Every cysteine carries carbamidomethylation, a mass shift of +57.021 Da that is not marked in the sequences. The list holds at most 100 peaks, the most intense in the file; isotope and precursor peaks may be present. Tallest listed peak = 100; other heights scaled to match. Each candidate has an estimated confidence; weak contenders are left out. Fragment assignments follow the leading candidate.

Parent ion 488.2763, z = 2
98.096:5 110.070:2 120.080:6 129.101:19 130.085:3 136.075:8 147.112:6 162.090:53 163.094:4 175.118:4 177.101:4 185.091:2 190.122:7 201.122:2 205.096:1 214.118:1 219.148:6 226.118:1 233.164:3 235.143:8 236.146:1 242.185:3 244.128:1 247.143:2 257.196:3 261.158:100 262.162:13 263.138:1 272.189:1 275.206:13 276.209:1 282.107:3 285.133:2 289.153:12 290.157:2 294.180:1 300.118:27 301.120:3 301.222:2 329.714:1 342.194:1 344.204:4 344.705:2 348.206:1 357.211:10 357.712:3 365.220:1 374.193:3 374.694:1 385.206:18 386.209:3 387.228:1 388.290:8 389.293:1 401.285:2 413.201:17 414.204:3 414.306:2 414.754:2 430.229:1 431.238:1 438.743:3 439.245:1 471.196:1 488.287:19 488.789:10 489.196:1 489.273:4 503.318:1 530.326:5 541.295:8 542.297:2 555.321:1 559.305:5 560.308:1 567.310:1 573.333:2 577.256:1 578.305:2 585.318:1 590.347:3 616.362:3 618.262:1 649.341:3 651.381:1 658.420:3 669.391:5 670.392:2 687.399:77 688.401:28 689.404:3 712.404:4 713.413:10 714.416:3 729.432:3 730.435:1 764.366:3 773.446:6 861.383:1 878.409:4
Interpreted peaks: 147.112 = y1 | 275.206 = y2 | 388.290 = y3 | 503.318 = y4 | 590.347 = y5 | 687.399 = y6 | 344.204 = y6^2+ | 289.153 = b2 | 129.101 = y1-H2O | 130.085 = y1-NH3 | 257.196 = y2-H2O | 669.391 = y6-H2O | 98.096 = a1 | 261.158 = a2 | 185.091 = internal-PS | 242.185 = internal-IK | 282.107 = internal-PSD-H2O | 300.118 = internal-PSD | 357.211 = internal-DIK | 413.201 = internal-PSDI | 541.295 = internal-PSDIK | 136.075 = imm. Y | 262.162 = a2 13C | 276.209 = y2 13C | 290.157 = b2 13C | 301.120 = internal-PSD 13C | 344.705 = y6^2+ 13C | 389.293 = y3 13C | 414.204 = internal-PSDI 13C | 542.297 = internal-PSDIK 13C | 670.392 = y6-H2O 13C | 688.401 = y6 13C | 689.404 = y6 13C2
Sequence: (+26.02)-VYPSDIKK 0.65

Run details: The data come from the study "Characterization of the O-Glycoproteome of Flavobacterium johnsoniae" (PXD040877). The sample analysed here came from Flavobacterium johnsoniae UW101. Recorded for this sample: strain: UW101; material: soluble fraction; extract: SDS-PAGE gel bands, trypsin digest. The proteins had been digested by trypsin. Acquisition was done on Orbitrap Fusion Lumos.